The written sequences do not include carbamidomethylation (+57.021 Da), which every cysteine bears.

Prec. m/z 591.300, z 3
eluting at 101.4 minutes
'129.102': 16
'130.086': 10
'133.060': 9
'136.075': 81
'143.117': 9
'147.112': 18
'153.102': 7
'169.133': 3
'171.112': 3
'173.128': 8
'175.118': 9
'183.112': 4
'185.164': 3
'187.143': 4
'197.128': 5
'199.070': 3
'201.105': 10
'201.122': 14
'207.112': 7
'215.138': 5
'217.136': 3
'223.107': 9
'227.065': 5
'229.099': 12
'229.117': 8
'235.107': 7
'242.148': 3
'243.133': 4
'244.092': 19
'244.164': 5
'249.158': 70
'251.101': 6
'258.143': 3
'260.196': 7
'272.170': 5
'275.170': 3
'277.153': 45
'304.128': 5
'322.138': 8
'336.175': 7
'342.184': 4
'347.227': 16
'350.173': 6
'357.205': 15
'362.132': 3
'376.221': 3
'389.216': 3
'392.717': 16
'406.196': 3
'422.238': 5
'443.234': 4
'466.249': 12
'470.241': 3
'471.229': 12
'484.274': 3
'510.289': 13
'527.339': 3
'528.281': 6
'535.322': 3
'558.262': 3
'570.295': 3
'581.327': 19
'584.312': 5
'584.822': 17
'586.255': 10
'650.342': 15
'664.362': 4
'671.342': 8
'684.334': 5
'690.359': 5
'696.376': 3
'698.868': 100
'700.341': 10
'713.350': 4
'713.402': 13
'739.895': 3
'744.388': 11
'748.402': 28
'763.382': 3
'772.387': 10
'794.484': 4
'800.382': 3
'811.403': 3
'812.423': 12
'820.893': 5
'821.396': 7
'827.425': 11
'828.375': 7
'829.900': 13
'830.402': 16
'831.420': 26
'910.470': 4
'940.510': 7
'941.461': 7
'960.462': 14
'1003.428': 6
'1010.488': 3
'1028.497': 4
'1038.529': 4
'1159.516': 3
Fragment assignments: 147.112 = y1 +K | 260.196 = y2 +L | 347.227 = y3 +S | 510.289 = y4 +Y | 581.327 = y5 +A | 744.388 = y6 +Y | 831.420 = y7 +S | 960.462 = y8 +E | 772.387 = y13²⁺ | 829.900 = y14²⁺ +D | 229.117 = b2 +ID | 570.295 = b5 +ARN | 350.173 = b6²⁺ +E | 812.423 = b7 +L | 941.461 = b8 +E | 1028.497 = b9 +S | 129.102 = y1-H2O | 130.086 = y1-NH3 | 763.382 = y13-H2O²⁺ | 820.893 = y14-H2O²⁺ | 1010.488 = b9-H2O | 201.122 = a2 | 304.128 = int. SYA-H2O | 322.138 = int. SYA | 342.184 = int. ARN | 471.229 = int. ARNE | 136.075 = imm(Y) | 821.396 = y14-H2O²⁺+i | 830.402 = y14²⁺+i
Hits:
  IDARNELESYAYSLK [almost certain, 99%]
Mods: none
Backbone bonds with an ion: 12 of 14
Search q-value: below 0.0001
From protein: Endoplasmic reticulum chaperone BIP (HSPA5, A0A671V0X6)
Organism: Sparus aurata
Measured neutral mass: 1770.878 Da
Order not shown by the fragments: A3-N5

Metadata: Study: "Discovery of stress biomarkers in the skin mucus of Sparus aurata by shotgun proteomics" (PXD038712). Sample: Sparus aurata. Sample conditions: material: skin mucus; treatment: hypoxia. Protease: trypsin. The data come from Q Exactive.